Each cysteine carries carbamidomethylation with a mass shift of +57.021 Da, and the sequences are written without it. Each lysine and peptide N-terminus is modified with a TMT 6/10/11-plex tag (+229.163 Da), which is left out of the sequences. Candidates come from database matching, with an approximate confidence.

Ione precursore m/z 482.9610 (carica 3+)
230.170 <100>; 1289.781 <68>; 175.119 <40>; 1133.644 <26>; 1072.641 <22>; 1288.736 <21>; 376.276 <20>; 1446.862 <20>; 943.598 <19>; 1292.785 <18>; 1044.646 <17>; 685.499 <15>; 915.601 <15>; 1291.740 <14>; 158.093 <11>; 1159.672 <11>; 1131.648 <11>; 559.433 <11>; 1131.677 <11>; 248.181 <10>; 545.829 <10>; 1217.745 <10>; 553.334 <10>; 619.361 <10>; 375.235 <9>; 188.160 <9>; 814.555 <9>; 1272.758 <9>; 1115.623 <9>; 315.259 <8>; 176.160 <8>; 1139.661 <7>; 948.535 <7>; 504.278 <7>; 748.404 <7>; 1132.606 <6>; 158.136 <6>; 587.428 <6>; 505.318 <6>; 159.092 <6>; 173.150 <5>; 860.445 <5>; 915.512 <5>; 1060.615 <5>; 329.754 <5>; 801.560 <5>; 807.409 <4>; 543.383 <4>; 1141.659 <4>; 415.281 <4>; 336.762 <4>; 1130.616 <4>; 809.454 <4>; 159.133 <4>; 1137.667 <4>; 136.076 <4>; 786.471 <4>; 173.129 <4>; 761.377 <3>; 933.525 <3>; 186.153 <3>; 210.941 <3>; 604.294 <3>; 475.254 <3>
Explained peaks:
mz,ion
158.093,y1-NH3
175.119,y1
230.170,whole tag
375.235,y3
504.278,y4
559.433,a1
587.428,b1
761.377,y6
814.555,b3
860.445,y7
915.601,a4
943.598,b4
1044.646,a5
1072.641,b5
1131.677,a6
1141.659,b6-H2O
1159.672,b6
1272.758,b7
1446.862,p
Best candidate: KVQEESLR
Match probability: 0.99
Close rivals: none found
Mass error: +0.3 ppm
Observed mass: 1445.861 Da

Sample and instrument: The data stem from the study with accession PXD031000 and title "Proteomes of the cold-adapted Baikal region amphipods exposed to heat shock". Recorded for this sample: organism: Eulimnogammarus cyaneus; material: whole body; mixed conditions: heat shock (24.6 °C, 24 h), control 6 °C before and after exposition, pooled reference. The digest was prepared with trypsin. MS/MS acquired on Q Exactive. The peak lists were processed by MaxQuant, which moves fragments of known charge to their 1+ m/z.